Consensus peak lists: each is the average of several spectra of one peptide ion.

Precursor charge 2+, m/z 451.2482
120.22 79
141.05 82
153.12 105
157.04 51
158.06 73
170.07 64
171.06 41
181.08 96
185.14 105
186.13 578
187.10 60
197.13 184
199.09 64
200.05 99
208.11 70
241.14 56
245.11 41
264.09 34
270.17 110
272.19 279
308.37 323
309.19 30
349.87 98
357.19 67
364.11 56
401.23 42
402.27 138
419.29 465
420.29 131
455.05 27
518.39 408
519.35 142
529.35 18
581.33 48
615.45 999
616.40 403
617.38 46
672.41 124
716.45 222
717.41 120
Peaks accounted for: 272.19 y2, 419.29 y3, 518.39 y4, 615.45 y5, 308.37 y5++, 716.45 y6, 186.13 b2, 157.04 y1-H2O, 401.23 y3-H2O, 402.27 y3-NH3, 349.87 y6-H2O++, 270.17 b3-NH3, 120.22 imm F, 420.29 y3 isotope, 519.35 y4 isotope, 616.40 y5 isotope, 717.41 y6 isotope
Proposed sequence: GQTPVFPR
Assignment confidence: 0.99
Intensity explained: 74%
Cleavages seen: 5 of 7
Residues whose order the peaks leave open: G1-Q2, P7-R8

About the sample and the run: The origin of the sample is Zea mays. Fragmentation was done with HCD. Expect fragment mass errors of up to 0.5 m/z.